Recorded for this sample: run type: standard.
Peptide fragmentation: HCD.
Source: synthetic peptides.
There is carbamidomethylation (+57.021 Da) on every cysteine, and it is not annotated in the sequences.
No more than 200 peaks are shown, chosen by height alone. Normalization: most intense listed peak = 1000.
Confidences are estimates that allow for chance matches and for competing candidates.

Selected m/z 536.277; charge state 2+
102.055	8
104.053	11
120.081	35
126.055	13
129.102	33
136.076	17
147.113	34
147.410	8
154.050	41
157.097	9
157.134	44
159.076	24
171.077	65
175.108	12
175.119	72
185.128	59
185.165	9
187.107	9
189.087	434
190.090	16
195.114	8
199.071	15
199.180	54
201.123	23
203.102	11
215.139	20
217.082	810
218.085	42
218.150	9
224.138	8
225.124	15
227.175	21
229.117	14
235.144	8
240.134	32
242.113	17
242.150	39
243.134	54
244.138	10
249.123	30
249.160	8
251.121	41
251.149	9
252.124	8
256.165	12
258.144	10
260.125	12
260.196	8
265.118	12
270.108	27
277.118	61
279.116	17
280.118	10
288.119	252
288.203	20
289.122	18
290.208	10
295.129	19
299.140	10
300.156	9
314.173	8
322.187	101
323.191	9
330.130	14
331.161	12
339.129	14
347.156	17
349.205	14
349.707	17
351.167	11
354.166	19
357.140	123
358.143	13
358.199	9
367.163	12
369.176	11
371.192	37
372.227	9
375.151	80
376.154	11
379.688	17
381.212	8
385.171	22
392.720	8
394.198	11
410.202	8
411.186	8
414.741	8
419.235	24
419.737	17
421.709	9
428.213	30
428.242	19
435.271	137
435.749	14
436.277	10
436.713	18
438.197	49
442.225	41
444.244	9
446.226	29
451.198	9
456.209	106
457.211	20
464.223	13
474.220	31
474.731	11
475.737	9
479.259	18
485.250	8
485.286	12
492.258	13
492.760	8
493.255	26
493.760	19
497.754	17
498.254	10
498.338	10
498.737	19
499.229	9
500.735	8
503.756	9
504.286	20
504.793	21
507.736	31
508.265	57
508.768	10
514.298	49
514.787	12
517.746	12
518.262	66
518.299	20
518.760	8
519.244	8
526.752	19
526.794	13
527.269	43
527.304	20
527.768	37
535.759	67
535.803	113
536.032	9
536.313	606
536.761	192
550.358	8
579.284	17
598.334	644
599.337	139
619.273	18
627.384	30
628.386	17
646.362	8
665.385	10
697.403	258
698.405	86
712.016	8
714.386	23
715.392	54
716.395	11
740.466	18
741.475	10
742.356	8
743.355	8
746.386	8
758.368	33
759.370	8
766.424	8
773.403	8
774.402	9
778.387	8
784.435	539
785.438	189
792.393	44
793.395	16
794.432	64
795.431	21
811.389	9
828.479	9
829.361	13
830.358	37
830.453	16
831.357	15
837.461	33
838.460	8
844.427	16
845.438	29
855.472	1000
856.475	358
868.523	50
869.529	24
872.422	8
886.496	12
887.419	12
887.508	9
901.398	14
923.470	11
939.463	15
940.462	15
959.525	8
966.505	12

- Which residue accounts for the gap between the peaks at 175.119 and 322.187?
  Measured gap 147.068 versus residue mass 147.068: a match to phenylalanine (F).

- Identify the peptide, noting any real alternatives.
  - SEASVYLFR (prob. 0.99)

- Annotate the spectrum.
  102.055 imm E | 120.081 imm F | 136.076 imm Y | 159.076 internal AS | 175.119 y1 | 187.107 internal SV | 189.087 a2 | 190.090 a2 M+1 | 199.071 b2-H2O | 217.082 b2 | 218.085 b2 M+1 | 240.134 internal ASV-H2O | 258.144 internal ASV | 260.125 a3 | 270.108 b3-H2O | 288.119 b3 | 289.122 b3 M+1 | 322.187 y2 | 323.191 y2 M+1 | 347.156 a4 | 349.205 y5²⁺ | 357.140 b4-H2O | 358.143 b4-H2O M+1 | 375.151 b4 | 376.154 b4 M+1 | 392.720 y6²⁺ | 419.235 y7-H2O²⁺ | 419.737 y7-H2O²⁺ M+1 | 428.242 y7²⁺ | 435.271 y3 | 436.277 y3 M+1 | 446.226 a5 | 456.209 b5-H2O | 457.211 b5-H2O M+1 | 474.220 b5 | 527.269 parent-H2O²⁺ | 527.768 parent-H2O²⁺ M+1 | 598.334 y4 | 599.337 y4 M+1 | 619.273 b6-H2O | 697.403 y5 | 698.405 y5 M+1 | 766.424 y6-H2O | 784.435 y6 | 785.438 y6 M+1 | 837.461 y7-H2O | 838.460 y7-H2O M+1 | 855.472 y7 | 856.475 y7 M+1 | 966.505 y8-H2O

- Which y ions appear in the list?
  y1, y2, y3, y4, y5, y6 and y7.